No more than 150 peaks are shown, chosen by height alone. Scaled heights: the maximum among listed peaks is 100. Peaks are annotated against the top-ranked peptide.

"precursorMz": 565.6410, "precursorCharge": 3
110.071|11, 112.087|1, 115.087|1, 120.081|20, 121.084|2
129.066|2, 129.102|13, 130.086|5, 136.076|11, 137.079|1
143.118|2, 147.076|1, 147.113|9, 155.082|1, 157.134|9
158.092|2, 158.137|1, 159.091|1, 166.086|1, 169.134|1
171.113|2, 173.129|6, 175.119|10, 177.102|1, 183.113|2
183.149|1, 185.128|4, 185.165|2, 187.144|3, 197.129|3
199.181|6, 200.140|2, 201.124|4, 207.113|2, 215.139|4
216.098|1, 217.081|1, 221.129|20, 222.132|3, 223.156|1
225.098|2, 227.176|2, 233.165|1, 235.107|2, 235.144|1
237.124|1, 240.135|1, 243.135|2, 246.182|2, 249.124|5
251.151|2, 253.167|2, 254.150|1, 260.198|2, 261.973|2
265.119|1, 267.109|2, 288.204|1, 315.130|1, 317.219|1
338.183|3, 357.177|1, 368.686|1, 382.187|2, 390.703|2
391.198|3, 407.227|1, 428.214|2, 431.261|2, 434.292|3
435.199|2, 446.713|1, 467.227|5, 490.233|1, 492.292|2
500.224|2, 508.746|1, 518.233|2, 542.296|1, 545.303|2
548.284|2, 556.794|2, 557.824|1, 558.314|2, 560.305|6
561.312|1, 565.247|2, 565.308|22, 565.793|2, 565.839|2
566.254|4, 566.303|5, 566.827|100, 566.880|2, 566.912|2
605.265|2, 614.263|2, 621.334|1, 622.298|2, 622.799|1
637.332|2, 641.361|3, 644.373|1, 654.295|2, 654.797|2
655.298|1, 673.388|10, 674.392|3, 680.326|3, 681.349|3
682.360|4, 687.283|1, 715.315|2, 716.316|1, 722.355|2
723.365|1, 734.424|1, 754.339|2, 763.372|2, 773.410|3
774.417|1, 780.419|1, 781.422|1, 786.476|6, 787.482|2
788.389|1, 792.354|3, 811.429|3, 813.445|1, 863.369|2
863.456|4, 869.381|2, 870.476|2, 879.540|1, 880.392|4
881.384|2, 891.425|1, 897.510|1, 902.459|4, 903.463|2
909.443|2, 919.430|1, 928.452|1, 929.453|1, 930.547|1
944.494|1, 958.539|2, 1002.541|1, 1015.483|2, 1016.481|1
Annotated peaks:
147.113 → y1 +K
246.182 → y2 +V
317.219 → y3 +A
431.261 → y4 +N
560.305 → y5 +E
673.388 → y6 +L
786.476 → y7 +L
201.124 → b2 +SL
338.183 → b3 +H
467.227 → b4 +E
391.198 → b7++ +VNT
909.443 → b8 +Q
129.102 → y1-H2O
130.086 → y1-NH3
542.296 → y5-H2O
897.510 → y8-NH3
183.113 → b2-H2O
548.284 → b5-H2O
763.372 → b7-H2O
382.187 → b7-H2O++
891.425 → b8-H2O
446.713 → b8-NH3++
173.129 → a2
315.130 → internal ENA
357.177 → internal LEN
428.214 → internal LENA
110.071 → immonium H
561.312 → y5 isotope
674.392 → y6 isotope
787.482 → y7 isotope
Top candidate: SLHEVNTQLLENAVK
ID confidence: 0.99
Formula: C73H123N21O25; Mass error: +0.7 ppm; Matched intensity: 21%; Backbone bonds with an ion: 11 of 14; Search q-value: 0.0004; Species: Dehalobacter restrictus; Measured neutral mass: 1693.901 Da

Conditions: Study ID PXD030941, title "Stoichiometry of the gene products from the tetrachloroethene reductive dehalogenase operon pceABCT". The biological source of the sample is Dehalobacter restrictus. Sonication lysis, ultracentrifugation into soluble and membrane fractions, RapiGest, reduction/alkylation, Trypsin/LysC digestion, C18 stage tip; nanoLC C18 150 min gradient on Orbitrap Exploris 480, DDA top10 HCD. Protein digestion was performed with trypsin. Which instrument and fragmentation? Orbitrap Exploris 480 and HCD.